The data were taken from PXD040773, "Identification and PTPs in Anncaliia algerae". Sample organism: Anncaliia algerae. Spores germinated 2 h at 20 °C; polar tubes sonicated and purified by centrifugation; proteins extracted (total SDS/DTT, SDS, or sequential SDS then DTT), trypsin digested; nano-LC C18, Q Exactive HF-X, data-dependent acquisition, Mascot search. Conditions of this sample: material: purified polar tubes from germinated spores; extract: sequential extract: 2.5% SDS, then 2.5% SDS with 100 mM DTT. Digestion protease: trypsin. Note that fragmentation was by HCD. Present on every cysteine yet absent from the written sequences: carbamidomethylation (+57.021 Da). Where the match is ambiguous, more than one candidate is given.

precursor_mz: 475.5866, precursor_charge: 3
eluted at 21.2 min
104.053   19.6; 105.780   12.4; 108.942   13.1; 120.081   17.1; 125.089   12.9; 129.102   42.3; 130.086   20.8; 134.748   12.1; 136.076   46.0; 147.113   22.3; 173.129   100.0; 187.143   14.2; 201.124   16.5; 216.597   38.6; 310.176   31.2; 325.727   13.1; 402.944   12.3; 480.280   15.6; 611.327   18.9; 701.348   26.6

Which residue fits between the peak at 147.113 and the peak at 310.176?
gap=163.063; residue=tyrosine (Y); residue mass=163.063

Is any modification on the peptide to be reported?
Nope.

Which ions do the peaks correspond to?
104.053: imm. M, 129.102: y(1)-H2O, 130.086: y(1)-NH3, 136.076: imm. Y, 147.113: y(1), 173.129: a(2), 201.124: b(2), 310.176: y(2), 480.280: y(4), 611.327: y(5), 701.348: b(6)

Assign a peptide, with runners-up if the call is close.
SLNKEEIMGLYK, 99%

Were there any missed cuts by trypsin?
The count is 1, after K4.

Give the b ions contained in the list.
b2 and b6.

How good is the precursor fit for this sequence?
Theoretical m/z = 475.5866, thus error = -0.1 ppm.